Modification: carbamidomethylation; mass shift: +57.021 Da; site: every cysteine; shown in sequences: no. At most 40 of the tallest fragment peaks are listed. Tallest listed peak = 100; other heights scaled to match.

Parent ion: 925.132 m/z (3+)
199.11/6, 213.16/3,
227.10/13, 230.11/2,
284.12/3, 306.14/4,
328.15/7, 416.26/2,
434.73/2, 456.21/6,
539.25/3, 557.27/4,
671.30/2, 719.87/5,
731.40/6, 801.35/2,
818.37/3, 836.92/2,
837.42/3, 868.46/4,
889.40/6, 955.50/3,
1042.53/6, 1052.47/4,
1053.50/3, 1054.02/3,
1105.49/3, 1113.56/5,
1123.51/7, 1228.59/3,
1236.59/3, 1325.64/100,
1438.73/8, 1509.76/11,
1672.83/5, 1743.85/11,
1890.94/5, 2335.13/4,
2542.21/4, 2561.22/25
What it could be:
* LVPETQTNFAYALPDASSHSEVAAVR 99%
Theoretical neutral mass: 2772.3719 Da
Explained intensity: 84%
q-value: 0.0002
Protein match: Putative phosphomethylpyrimidine kinase (thiD, A0A060HDX8)
Location: 321-346
Organism: Nitrososphaera viennensis
Observed mass: 2772.374 Da
Marked peaks:
* 416.26 = y4
* 731.40 = y7
* 868.46 = y8
* 434.73 = y8^2
* 955.50 = y9
* 1042.53 = y10
* 1113.56 = y11
* 1228.59 = y12
* 1325.64 = y13
* 1438.73 = y14
* 719.87 = y14^2
* 1509.76 = y15
* 1672.83 = y16
* 836.92 = y16^2
* 1743.85 = y17
* 1890.94 = y18
* 2335.13 = y22
* 2561.22 = y24
* 213.16 = b2
* 199.11 = internal PE-28
* 227.10 = internal PE
* 230.11 = internal TQ
* 284.12 = internal PDA
* 306.14 = internal AYA
* 328.15 = internal PET
* 456.21 = internal PETQ
* 671.30 = internal PETQTN

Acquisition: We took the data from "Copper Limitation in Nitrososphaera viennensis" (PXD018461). Taxonomy: Nitrososphaera viennensis EN76. Sample details: strain: EN76; material: cells; treatment: copper limitation (TETA chelator); time: 13 days; extract: TRIzol protein extract. The protein sample was treated with trypsin for digestion. Data were collected on Q Exactive Plus. These are deconvoluted peaks, so an ion of higher charge, the precursor included, can appear at its 1+ m/z.